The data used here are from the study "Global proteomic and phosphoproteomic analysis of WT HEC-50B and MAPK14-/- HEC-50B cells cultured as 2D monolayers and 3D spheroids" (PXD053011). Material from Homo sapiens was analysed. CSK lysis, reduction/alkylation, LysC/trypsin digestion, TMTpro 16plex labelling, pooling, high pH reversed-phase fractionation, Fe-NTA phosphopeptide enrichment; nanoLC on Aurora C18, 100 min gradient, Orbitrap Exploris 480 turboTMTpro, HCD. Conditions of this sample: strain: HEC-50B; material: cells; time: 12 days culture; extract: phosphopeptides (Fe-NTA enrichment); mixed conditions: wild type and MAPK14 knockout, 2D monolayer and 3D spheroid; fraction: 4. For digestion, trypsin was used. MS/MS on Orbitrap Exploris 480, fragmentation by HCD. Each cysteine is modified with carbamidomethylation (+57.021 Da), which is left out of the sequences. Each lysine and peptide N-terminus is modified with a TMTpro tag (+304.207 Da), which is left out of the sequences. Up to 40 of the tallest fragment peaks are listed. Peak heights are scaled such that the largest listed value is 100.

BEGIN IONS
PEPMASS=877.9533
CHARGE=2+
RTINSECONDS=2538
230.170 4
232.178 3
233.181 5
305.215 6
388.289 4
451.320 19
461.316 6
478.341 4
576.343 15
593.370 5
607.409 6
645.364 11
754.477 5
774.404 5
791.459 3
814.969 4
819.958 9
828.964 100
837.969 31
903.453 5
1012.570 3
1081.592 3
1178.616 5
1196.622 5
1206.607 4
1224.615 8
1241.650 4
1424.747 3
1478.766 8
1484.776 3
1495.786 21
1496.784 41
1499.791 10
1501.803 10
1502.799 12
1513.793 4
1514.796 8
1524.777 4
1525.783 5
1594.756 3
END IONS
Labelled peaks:
451.320 y1 +K
607.409 y3 +GV
754.477 y4 +F
1012.570 y6 +EE
461.316 b1 +R
576.343 b2 +D
1081.592 y7-H3PO4
1196.622 y8-H3PO4
645.364 b3-H3PO4
774.404 b4-H3PO4
903.453 b5-H3PO4
1206.607 b8-H3PO4
828.964 prec-H3PO4^2+
305.215 whole tag
Candidates, best first:
- RDS[+79.9663]EEFGVK	0.99
Molecular formula: C61[13C]14H122N15[15N]4O26P
Calculated mass: 1753.8897 Da
Explained intensity: 46%
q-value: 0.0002